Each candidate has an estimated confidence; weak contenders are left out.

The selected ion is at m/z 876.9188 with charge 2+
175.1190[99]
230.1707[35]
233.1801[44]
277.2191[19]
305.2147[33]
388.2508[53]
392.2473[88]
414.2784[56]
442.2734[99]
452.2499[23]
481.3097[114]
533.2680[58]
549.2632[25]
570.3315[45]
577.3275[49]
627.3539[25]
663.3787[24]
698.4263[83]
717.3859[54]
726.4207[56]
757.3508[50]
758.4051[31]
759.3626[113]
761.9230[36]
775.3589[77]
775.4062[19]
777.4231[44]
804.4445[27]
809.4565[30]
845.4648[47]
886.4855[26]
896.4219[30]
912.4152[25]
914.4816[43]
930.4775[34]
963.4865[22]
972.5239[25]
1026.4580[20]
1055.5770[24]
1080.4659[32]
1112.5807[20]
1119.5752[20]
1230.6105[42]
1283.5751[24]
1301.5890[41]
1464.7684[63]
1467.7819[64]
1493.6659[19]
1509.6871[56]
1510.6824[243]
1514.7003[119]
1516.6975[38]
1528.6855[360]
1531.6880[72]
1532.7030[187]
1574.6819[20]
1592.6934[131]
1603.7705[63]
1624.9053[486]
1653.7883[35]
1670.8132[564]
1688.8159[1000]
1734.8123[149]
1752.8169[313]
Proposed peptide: [+304.2071]-M[+15.9949]FQNHP[+15.9949]ETQER (prob. 0.30) / other (prob. 0.70)
Neutral mass: 1751.823 Da
Fragment assignments: 175.1190 is y1; 305.2147 is cleaved tag; 452.2499 is b1; 533.2680 is y4; 663.3787 is b3-64; 757.3508 is y6-18; 775.3589 is y6; 777.4231 is b4-64; 912.4152 is y7; 914.4816 is b5-64; 1026.4580 is y8; 1283.5751 is y10-18; 1301.5890 is y10

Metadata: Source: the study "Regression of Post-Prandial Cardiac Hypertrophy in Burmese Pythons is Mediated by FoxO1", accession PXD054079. Sample from Python bivittatus. The sample: material: heart ventricle tissue; mixed: pooled feeding timepoints (TMT multiplex). Peptides were generated by digestion with trypsin. Data acquired on Q Exactive HF-X. Note that fragments of known charge are reported as if singly charged.